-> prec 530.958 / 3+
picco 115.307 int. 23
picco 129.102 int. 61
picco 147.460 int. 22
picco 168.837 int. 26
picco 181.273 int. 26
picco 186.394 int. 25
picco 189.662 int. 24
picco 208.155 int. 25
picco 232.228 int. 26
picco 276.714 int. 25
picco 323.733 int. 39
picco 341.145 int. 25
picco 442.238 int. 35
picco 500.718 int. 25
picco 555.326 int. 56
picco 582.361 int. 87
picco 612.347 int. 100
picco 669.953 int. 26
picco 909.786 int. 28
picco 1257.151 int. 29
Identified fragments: 129.10 -> y1-H2O | 341.15 -> int GPAD | 442.24 -> b4 | 555.33 -> b5 | 582.36 -> y6 | 612.35 -> b6
Best hit: RGDIIGPADNPPAVAK
Est. probability: 90%
PTMs: none | Monoisotopic mass: 1589.8526 Da | Intensity explained: 50% | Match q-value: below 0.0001 | Species: Nitrososphaera viennensis | Observed mass: 1589.852 Da | Residues the ladder does not order: R1-I4, P7-N10, P11-K16

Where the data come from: Sample origin: Nitrososphaera viennensis EN76. Sample conditions: strain: EN76; material: cells; treatment: copper limitation (TETA chelator); time: 13 days; extract: TRIzol protein extract. The peptides result from digestion with trypsin. Instrument of acquisition: Q Exactive Plus. The peak lists were processed by MaxQuant, which moves fragments of known charge to their 1+ m/z.